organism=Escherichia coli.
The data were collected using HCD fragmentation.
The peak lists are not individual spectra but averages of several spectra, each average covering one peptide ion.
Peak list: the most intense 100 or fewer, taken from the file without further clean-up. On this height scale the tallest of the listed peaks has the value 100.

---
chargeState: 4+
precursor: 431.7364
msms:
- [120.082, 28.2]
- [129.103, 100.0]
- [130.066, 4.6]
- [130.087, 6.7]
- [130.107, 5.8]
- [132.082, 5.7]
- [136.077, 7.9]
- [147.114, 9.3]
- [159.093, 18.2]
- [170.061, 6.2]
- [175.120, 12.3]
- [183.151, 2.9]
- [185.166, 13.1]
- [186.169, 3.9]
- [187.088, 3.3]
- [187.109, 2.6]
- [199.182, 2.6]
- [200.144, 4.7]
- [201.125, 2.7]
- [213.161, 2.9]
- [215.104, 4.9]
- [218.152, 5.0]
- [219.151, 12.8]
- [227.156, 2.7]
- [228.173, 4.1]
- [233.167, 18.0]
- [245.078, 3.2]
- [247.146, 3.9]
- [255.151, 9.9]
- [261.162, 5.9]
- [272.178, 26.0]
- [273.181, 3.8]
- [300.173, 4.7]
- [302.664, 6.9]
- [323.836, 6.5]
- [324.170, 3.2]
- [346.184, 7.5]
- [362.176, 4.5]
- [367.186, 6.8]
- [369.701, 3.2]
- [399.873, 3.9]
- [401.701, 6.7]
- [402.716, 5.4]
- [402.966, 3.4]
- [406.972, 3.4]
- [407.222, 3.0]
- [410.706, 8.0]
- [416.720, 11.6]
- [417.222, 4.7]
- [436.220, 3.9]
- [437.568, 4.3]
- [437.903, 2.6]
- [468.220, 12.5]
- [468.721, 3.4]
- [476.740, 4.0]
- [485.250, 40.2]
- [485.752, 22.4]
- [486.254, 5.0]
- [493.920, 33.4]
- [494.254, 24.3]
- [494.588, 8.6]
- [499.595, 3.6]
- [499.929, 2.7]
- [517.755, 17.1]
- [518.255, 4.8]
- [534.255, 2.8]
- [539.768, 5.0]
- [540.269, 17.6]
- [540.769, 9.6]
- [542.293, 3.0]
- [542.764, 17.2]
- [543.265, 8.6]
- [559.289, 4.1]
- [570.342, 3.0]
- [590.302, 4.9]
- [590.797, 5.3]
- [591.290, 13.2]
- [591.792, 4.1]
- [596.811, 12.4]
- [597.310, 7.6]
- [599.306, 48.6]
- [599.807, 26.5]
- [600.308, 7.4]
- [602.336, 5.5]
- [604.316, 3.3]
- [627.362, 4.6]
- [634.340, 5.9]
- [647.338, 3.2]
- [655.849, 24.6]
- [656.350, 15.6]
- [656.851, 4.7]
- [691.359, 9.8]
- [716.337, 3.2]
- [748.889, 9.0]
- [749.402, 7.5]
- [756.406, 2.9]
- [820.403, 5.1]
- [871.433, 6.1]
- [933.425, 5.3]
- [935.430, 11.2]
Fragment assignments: 159.093: Imm-W, 175.120: y1, 228.173: b2, 302.664: y5^2+, 323.836: y8^3+, 324.170: y8^3+ isotope, 362.176: y9^3+, 367.186: y6^2+, 399.873: y10^3+, 406.972: y13^4+, 407.222: y13^4+ isotope, 416.720: y7^2+, 417.222: y7^2+ isotope, 437.568: y11^3+, 437.903: y11^3+ isotope, 476.740: y8-17^2+, 485.250: y8^2+, 485.752: y8^2+ isotope, 486.254: y8^2+ 2nd isotope, 499.595: y12^3+, 499.929: y12^3+ isotope, 534.255: y9-17^2+, 542.293: y13^3+, 542.764: y9^2+, 543.265: y9^2+ isotope, 590.302: y10-18^2+, 590.797: y10-17^2+, 599.306: y10^2+, 599.807: y10^2+ isotope, 600.308: y10^2+ 2nd isotope, 604.316: y5, 647.338: y11-17^2+, 655.849: y11^2+, 656.350: y11^2+ isotope, 656.851: y11^2+ 2nd isotope, 716.337: y6-17, 748.889: y12^2+, 749.402: y12^2+ isotope
Proposed peptides: {"VKWILDHVEGSRER": "99%"}
Modified residues: none | Chemical formula: C76H122N24O22 | Matched intensity: 39% | Bonds covered: 10 of 13 | Stretches of unproven order: G10-E13